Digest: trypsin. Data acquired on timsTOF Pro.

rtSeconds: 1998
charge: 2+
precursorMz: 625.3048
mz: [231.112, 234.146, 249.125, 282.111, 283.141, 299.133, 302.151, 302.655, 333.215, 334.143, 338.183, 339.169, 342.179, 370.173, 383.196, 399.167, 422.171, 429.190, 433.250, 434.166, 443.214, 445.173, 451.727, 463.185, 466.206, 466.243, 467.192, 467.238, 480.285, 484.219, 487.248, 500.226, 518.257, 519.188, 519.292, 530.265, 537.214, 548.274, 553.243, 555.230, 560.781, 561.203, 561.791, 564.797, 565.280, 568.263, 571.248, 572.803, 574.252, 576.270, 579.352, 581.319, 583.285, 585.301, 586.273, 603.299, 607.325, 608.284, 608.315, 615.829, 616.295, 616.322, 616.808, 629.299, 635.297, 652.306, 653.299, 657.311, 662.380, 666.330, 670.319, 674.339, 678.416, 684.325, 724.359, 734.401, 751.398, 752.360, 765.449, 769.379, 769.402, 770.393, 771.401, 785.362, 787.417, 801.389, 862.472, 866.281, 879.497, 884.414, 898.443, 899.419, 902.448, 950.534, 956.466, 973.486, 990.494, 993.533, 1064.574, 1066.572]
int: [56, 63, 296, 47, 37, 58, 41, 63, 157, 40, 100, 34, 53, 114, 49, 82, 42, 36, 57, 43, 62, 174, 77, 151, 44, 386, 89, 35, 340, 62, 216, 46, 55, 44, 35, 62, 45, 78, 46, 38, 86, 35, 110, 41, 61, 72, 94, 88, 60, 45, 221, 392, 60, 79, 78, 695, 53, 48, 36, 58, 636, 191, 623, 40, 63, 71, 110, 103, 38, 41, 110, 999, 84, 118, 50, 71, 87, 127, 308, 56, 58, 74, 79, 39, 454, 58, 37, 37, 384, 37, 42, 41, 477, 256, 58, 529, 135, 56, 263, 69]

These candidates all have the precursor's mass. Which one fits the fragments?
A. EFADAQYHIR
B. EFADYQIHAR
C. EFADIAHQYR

Option C: EFADIAHQYR. Per candidate, the matched b and y ions number 7 for A, 7 for B and 12 for C.

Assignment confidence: 99%
Ions assigned: 338.183 y2 +YR; 466.243 y3 +Q; 603.299 y4 +H; 674.339 y5 +A; 787.417 y6 +I; 902.448 y7 +D; 451.727 y7++; 973.486 y8 +A; 487.248 y8++; 560.781 y9++ +F; 463.185 b4; 576.270 b5 +I; 586.273 y4-NH3; 657.311 y5-NH3; 770.393 y6-NH3; 443.214 y7-NH3++; 956.466 y8-NH3; 445.173 b4-H2O; 629.299 b6-H2O; 249.125 a2; 548.274 a5; 616.295 precursor-H2O++; 334.143 internal FAD; 429.190 internal HQY; 500.226 internal AHQY
Looks chimeric with: SPNANSVVFVSK [z=2] - 234.146 y2; 299.133 b3; 333.215 y3; 370.173 b4; 480.285 y4; 484.219 b5; 571.248 b6; 579.352 y5; 670.319 b7; 678.416 y6; 765.449 y7; 879.497 y8; 950.534 y9; 1064.574 y10